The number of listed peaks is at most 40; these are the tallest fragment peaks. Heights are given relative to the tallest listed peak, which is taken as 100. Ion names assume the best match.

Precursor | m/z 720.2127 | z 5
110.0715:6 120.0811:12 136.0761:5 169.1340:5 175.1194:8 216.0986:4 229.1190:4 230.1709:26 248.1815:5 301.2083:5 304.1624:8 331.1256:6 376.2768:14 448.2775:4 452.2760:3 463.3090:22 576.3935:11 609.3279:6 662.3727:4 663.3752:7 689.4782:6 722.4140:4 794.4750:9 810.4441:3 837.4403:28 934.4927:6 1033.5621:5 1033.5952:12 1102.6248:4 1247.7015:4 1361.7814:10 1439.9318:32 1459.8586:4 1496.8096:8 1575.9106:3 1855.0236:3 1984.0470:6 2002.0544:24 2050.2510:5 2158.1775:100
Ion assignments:
| m/z | ion |
|---|---|
| 376.28 | y(1)+ +K[+229.1629] |
| 463.31 | y(2)+ +S |
| 576.39 | y(3)+ +I |
| 689.48 | y(4)+ +L |
| 2050.25 | y(14)+ |
| 609.33 | b(3)+ +[+229.1629]-FMT |
| 722.41 | b(4)+ +L |
| 837.44 | b(5)+ +D |
| 934.49 | b(6)+ +P |
| 1033.56 | b(7)+ +V |
| 331.13 | int. SQD |
| 794.48 | int. PPK[+229.1629]QN |
| 120.08 | immonium F |
| 230.17 | whole tag |
Proposed peptide: [+229.1629]-FMTLDPVSQDALPPK[+229.1629]QNPQTLQLISK[+229.1629] - 90%
PTMs: a TMT 6/10/11-plex tag on the N-terminus, a TMT 6/10/11-plex tag on K15 and a TMT 6/10/11-plex tag on K26
Calculated monoisotopic mass: 3596.0256 Da
Stretches of unproven order: F1-T3, S8-L12, P13-Q22

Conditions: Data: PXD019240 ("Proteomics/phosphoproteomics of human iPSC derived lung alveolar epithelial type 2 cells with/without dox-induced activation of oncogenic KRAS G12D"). The material is from Homo sapiens. Sample conditions: strain: iPSC line with NKX2-1 GFP and SFTPC tdTomato reporters; material: iPSC-derived alveolar epithelial type 2 cells; genotype: doxycycline-inducible KRAS G12D in AAVS1; extract: whole proteome; tmt mix: doxycycline vs vehicle. Proteins were subjected to digestion with trypsin. The spectra were recorded on Q Exactive HF-X. Fragments with a clear isotope pattern were recalculated as singly charged ions.